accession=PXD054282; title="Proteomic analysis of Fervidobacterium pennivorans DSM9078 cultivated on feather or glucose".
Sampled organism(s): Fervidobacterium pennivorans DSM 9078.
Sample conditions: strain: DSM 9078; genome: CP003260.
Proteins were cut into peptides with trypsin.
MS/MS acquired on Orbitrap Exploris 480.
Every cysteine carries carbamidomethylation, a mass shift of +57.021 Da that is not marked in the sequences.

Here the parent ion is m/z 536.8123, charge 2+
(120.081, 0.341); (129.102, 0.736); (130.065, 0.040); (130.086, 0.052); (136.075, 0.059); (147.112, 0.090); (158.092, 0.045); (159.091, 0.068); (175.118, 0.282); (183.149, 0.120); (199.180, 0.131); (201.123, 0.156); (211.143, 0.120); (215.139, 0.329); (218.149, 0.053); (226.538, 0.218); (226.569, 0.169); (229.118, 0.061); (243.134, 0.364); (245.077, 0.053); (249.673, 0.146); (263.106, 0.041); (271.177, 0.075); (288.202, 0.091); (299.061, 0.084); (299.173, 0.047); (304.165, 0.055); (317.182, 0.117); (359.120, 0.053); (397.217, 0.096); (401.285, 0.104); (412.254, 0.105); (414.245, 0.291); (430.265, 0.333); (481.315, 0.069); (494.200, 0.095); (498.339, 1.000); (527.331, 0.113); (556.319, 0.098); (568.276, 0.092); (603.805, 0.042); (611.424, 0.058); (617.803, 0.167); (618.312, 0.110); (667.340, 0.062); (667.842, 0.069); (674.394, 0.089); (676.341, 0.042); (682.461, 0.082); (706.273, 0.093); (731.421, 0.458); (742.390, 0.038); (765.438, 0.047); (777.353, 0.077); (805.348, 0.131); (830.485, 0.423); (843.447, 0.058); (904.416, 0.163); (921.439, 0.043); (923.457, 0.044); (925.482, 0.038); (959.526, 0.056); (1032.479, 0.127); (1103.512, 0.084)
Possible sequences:
* LEVGFIPAAR | very strong, 99%
PTMs: none
Intensity explained: 32%
Cleavages seen: 7 of 9
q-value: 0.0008
Source protein: Probable cell division protein WhiA (whiA, H9UDE8)
Position in protein: 49-58
Species: Fervidobacterium pennivorans
Observed mass: 1071.610 Da
Termini: one end was not made by the enzyme
Order not shown by the fragments: P7-A9
Fragment ions: {"y1+ +R": 175.118, "y4+ +PAA": 414.245, "y5+ +I": 527.331, "y6+ +F": 674.394, "y7+ +G": 731.421, "y8+ +V": 830.485, "y9+ +E": 959.526, "b2+ +LE": 243.134, "y1-NH3+": 158.092, "y4-NH3+": 397.217, "a2+": 215.139, "internal VGF": 304.165, "F immonium": 120.081}